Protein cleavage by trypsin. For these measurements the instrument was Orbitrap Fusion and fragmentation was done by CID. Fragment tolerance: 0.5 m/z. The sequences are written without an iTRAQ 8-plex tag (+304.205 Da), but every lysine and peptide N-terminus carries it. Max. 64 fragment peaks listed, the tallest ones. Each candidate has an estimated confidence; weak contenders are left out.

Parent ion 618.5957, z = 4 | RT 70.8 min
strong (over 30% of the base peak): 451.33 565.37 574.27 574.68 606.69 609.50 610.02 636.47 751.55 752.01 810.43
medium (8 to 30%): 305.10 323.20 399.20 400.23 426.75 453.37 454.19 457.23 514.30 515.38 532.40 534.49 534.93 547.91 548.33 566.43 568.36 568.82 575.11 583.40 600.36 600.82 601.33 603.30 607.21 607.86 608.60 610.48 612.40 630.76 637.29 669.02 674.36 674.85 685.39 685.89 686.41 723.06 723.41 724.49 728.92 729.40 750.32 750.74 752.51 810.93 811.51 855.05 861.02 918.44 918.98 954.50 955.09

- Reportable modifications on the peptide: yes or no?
  No, there is none to report.

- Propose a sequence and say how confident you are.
  KTGQAAGFSYTDANK, 99%

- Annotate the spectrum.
  y3 636.47, y2 565.37, y4 751.55, y1 451.33, b10²⁺ or a2 810.43, b8²⁺ 685.39, b9²⁺ 728.92, b12²⁺ 918.44, y2 M+1 566.43, b11²⁺ 861.02, b5²⁺ 547.91, b6²⁺ 583.40, y3 M+1 637.29

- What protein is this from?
  Cytochrome c, somatic (Cycs, P62898), residues 40 to 54 (shared; other genes: 1).

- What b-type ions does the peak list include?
  b5, b6, b8, b9, b11 and b12.

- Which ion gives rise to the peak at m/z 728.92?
  m/z 728.92: b9²⁺, the first 9 residues (KTGQAAGFS), charge 2+.